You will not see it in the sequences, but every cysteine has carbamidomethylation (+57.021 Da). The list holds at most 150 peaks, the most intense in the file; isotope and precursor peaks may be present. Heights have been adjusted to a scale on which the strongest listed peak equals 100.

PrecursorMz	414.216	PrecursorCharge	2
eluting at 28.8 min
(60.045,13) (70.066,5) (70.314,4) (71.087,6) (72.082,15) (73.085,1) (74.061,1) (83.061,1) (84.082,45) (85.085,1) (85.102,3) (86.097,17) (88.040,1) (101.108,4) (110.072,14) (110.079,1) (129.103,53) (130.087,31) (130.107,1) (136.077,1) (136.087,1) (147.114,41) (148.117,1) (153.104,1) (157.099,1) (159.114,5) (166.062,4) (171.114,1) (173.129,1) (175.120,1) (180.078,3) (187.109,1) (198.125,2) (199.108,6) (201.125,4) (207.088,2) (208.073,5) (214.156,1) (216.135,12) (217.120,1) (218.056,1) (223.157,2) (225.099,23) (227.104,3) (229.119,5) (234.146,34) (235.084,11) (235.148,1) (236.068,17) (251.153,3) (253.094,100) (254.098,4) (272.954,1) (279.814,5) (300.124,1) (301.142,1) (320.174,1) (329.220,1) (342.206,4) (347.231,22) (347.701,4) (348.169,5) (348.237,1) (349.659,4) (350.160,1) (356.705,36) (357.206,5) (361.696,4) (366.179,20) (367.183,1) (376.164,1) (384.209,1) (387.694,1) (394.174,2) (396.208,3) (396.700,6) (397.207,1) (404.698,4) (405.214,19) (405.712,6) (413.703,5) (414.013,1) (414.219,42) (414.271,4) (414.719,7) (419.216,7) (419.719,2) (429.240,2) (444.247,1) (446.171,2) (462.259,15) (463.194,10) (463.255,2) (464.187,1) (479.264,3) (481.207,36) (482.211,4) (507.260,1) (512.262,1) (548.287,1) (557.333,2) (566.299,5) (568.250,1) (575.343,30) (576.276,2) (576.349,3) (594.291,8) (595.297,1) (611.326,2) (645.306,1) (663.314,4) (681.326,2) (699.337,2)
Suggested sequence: DHIDLSK
Posterior probability: 0.99
Next best: none close
Modifications: none
Formula: C35H58N10O13
Calculated monoisotopic mass: 826.4185 Da
Explained intensity: 82%
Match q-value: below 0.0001
Observed mass: 826.417 Da
Order not shown by the fragments: none
Explained peaks:
147.11	y1
234.15	y2
347.23	y3
462.26	y4
575.34	y5
356.71	y6 2+
253.09	b2
366.18	b3
481.21	b4
594.29	b5
681.33	b6
129.10	y1-H2O
130.09	y1-NH3
216.14	y2-H2O
217.12	y2-NH3
329.22	y3-H2O
444.25	y4-H2O
557.33	y5-H2O
347.70	y6-H2O 2+
235.08	b2-H2O
348.17	b3-H2O
463.19	b4-H2O
576.28	b5-H2O
663.31	b6-H2O
88.04	a1
225.10	a2
566.30	a5
405.21	precursor-H2O 2+
414.22	precursor 2+
173.13	internal LS-CO
201.13	internal LS
223.16	internal HI-CO
229.12	internal ID
251.15	internal HI
342.21	internal IDL
429.24	internal IDLS
479.26	internal HIDL
60.05	Imm-S
84.08	Imm-K-NH3
86.10	Imm-L/I
101.11	Imm-K
110.07	Imm-H
85.09	Imm-K-NH3 isotope
130.11	y1-H2O isotope
148.12	y1 isotope
235.15	y2 isotope
254.10	b2 isotope
348.24	y3 isotope
357.21	y6 2+ isotope
367.18	b3 isotope
405.71	precursor-H2O 2+ isotope
414.72	precursor 2+ isotope
482.21	b4 isotope
576.35	y5 isotope
595.30	b5 isotope

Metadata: Proteolysis: trypsin. Acquisition was done on Q Exactive.